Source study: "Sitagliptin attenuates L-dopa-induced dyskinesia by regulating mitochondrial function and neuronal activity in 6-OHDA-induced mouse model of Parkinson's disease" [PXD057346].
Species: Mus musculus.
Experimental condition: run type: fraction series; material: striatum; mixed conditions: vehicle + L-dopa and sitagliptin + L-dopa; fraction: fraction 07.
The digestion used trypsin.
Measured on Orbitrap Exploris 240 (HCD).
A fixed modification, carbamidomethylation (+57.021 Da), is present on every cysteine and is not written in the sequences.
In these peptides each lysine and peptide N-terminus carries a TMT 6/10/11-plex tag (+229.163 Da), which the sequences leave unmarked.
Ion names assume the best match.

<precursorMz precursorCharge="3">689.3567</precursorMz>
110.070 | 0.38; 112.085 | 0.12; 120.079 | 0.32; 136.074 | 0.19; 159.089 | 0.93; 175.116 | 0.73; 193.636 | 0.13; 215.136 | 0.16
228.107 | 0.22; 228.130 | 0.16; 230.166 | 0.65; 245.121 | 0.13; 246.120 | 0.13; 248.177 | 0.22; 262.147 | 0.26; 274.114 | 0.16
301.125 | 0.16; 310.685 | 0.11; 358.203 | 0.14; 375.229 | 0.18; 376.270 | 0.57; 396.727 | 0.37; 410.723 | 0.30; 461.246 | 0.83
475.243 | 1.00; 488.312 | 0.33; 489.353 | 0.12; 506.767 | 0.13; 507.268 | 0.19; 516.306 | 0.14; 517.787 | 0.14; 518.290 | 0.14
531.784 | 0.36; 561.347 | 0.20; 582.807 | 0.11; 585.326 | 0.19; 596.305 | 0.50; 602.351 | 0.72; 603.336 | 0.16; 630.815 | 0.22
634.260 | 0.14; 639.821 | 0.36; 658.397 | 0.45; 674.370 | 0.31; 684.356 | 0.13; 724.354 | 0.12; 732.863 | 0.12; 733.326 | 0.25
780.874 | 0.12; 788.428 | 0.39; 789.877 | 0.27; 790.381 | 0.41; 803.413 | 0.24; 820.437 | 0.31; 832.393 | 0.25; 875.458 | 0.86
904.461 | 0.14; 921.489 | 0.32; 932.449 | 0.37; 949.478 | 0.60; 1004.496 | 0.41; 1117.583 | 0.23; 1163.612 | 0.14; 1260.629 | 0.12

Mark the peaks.
175.116 [y1 +R] | 262.147 [y2 +S] | 375.229 [y3 +L] | 488.312 [y4 +L] | 602.351 [y5 +N] | 788.428 [y6 +W] | 875.458 [y7 +S] | 1004.496 [y8 +E] | 1117.583 [y9 +L] | 193.636 [b1++ +R] | 310.685 [b3++ +FS] | 820.437 [b5 +AE] | 410.723 [b5++] | 949.478 [b6 +E] | 475.243 [b6++] | 531.784 [b7++ +L] | 596.305 [b8++ +E] | 639.821 [b9++ +S] | 732.863 [b10++ +W] | 789.877 [b11++ +N] | 245.121 [y2-NH3] | 358.203 [y3-NH3] | 585.326 [y5-NH3] | 832.393 [y14-NH3++] | 516.306 [b2-NH3] | 603.336 [b3-NH3] | 674.370 [b4-NH3] | 803.413 [b5-NH3] | 932.449 [b6-NH3] | 1260.629 [b9-H2O] | 630.815 [b9-H2O++] | 780.874 [b11-H2O++] | 921.489 [a6] | 228.130 [NL internal] | 246.120 [SW-CO internal] | 274.114 [SW internal] | 301.125 [WN internal] | 112.085 [imm(R-NH3)] | 120.079 [imm(F)] | 159.089 [imm(W)] | 230.166 [tag ion] | 790.381 [b11++ isotope]

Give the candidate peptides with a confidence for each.
RFSAEELESWNLLSR
Assignment confidence: firm